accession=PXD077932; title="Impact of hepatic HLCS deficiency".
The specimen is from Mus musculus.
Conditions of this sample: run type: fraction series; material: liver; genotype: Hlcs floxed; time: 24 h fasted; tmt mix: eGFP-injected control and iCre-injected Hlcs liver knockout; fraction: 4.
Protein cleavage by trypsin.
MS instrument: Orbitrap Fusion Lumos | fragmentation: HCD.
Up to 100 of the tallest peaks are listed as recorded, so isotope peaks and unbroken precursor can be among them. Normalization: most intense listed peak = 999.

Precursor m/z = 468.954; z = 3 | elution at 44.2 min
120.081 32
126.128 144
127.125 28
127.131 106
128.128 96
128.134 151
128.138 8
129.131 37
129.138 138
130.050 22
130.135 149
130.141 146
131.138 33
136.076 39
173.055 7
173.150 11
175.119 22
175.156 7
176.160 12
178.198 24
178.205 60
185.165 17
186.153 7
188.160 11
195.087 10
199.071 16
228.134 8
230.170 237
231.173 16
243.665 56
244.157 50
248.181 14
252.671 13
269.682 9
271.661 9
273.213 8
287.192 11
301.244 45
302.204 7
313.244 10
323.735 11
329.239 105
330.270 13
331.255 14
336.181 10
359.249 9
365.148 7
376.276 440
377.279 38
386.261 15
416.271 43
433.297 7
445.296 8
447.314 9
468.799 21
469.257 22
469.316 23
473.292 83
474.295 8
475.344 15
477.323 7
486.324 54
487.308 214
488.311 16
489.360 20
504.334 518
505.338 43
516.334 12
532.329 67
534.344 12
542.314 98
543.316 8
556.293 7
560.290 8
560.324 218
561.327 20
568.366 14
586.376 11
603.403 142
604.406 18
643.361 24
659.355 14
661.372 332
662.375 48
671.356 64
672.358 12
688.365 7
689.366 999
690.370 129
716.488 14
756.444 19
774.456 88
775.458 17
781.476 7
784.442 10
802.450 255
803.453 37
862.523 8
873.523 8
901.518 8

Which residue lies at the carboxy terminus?
Lysine (K)

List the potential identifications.
* [TMT6plex]-VSGSELVQK[TMT6plex] (confident, 99%)

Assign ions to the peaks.
126.128 -> reporter, 127.125 -> reporter, 127.131 -> reporter, 128.128 -> reporter, 128.134 -> reporter, 128.138 -> reporter, 129.131 -> reporter, 129.138 -> reporter, 130.135 -> reporter, 130.141 -> reporter, 131.138 -> reporter, 228.134 -> int(VQ), 230.170 -> whole tag, 231.173 -> whole tag 13C, 244.157 -> y2-NH3^2, 252.671 -> y2^2, 301.244 -> a1, 302.204 -> y3^2, 329.239 -> b1, 359.249 -> y1-NH3, 376.276 -> y1, 377.279 -> y1 13C, 416.271 -> b2, 445.296 -> a3, 473.292 -> b3, 474.295 -> b3 13C, 486.324 -> y2-H2O, 487.308 -> y2-NH3, 488.311 -> y2-NH3 13C, 504.334 -> y2, 505.338 -> y2 13C, 532.329 -> a4, 542.314 -> b4-H2O, 543.316 -> b4-H2O 13C, 560.324 -> b4, 561.327 -> b4 13C, 586.376 -> y3-NH3, 603.403 -> y3, 604.406 -> y3 13C, 661.372 -> a5, 662.375 -> a5 13C, 671.356 -> b5-H2O, 672.358 -> b5-H2O 13C, 689.366 -> b5, 690.370 -> b5 13C, 716.488 -> y4, 774.456 -> a6, 775.458 -> a6 13C, 784.442 -> b6-H2O, 802.450 -> b6, 803.453 -> b6 13C, 873.523 -> a7, 901.518 -> b7